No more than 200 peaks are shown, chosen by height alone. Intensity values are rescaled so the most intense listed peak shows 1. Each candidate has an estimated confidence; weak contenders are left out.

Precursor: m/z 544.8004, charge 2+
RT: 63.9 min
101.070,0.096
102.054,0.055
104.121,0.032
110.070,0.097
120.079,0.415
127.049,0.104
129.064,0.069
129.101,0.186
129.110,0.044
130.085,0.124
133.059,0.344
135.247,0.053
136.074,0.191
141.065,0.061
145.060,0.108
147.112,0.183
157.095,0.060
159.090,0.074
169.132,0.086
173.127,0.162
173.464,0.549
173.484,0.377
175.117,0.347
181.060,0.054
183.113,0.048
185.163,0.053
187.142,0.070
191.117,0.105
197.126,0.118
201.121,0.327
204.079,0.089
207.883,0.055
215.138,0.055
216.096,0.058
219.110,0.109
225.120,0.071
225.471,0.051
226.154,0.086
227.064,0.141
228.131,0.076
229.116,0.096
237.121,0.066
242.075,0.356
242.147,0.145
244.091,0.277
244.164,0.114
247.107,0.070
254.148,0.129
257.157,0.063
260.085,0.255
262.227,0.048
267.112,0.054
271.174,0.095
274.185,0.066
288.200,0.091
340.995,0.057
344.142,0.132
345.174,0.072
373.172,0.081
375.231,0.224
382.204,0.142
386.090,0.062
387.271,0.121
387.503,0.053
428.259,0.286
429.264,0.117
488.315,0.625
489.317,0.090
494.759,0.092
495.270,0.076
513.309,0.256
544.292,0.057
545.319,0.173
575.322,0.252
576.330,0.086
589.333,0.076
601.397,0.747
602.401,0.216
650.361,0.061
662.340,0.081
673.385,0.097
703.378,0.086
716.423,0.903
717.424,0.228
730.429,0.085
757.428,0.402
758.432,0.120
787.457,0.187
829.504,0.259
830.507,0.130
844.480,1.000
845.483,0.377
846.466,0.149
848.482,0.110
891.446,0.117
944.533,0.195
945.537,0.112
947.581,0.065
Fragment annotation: 716.423 y6 | 601.397 y5 | 488.315 y4 | 242.075 b3-H2O | 175.117 y1 | 829.504 y7 | 260.085 b3 | 717.424 y6 iso1 | 602.401 y5 iso1 | 944.533 y8 | 344.142 internal-DLD | 830.507 y7 iso1 | 387.271 y3 | 945.537 y8 iso1 | 145.060 b2 | 127.049 b2-H2O | 489.317 y4 iso1 | 373.172 b4 | 345.174 a4 | 274.185 y2 | 257.157 y2-NH3
Top candidate: GSDLDLTIVR 99%
Error: -1.0 ppm
Matched intensity: 32%
Cleavages seen: 8 of 9
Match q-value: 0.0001
Precursor neutral mass: 1087.586 Da
Order not shown by the fragments: G1-S2

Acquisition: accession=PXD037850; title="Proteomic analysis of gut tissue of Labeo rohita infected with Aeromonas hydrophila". This sample is of Labeo rohita origin. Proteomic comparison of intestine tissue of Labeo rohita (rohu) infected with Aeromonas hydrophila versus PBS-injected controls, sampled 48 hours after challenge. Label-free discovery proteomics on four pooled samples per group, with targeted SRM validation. Conditions of this sample: material: intestine tissue; treatment: vehicle (PBS injection); time: 48 hours post infection. Digested with trypsin. Mass spectrometer: Orbitrap Fusion. Fragmentation method: HCD.